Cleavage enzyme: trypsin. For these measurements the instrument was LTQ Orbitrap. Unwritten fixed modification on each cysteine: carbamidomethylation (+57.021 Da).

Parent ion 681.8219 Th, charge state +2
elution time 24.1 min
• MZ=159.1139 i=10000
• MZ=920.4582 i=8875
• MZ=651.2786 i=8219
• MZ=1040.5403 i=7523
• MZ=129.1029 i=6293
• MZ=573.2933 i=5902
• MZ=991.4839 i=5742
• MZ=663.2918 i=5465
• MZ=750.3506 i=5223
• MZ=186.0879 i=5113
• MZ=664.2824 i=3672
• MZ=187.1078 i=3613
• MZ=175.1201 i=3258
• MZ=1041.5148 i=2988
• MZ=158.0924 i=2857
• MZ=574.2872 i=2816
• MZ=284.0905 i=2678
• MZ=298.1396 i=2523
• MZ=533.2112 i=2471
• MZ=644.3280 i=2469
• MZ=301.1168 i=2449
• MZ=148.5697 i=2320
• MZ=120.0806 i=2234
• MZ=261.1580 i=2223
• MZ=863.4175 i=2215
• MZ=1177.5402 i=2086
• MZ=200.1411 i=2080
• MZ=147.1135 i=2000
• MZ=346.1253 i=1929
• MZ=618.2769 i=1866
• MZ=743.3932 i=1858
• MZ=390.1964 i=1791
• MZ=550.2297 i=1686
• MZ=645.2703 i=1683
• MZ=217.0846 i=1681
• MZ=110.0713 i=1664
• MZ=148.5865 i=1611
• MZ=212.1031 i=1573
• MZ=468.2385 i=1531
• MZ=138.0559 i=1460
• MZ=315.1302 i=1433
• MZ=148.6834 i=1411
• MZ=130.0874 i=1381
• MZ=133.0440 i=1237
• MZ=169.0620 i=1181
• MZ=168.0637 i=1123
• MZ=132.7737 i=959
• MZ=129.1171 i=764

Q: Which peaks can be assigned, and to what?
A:
  147.1135 y(1)
  261.1580 y(3)
  390.1964 y(4)
  550.2297 y(5)
  651.2786 y(6)
  750.3506 y(7)
  863.4175 y(8)
  920.4582 y(9)
  991.4839 y(10)
  1177.5402 y(12)
  186.0879 b(2)
  301.1168 b(3)
  129.1029 y(1)-18
  130.0874 y(1)-17
  187.1078 y(2)-17
  533.2112 y(5)-17
  169.0620 b(2)-17
  284.0905 b(3)-17
  158.0924 a(2)
  315.1302 int QDA
  133.0440 immonium C(cam)

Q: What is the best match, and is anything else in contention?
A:
  GQDAAGIVTCEGGK (99%)

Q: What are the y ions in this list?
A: y1, y3, y4, y5, y6, y7, y8, y9, y10 and y12.

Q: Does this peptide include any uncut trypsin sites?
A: Missed cleavages: none.

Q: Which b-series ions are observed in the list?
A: b2 and b3.

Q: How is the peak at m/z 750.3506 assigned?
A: You are looking at y(7) at m/z 750.3506, which corresponds to the last 7 residues (VTCEGGK), charge 1+.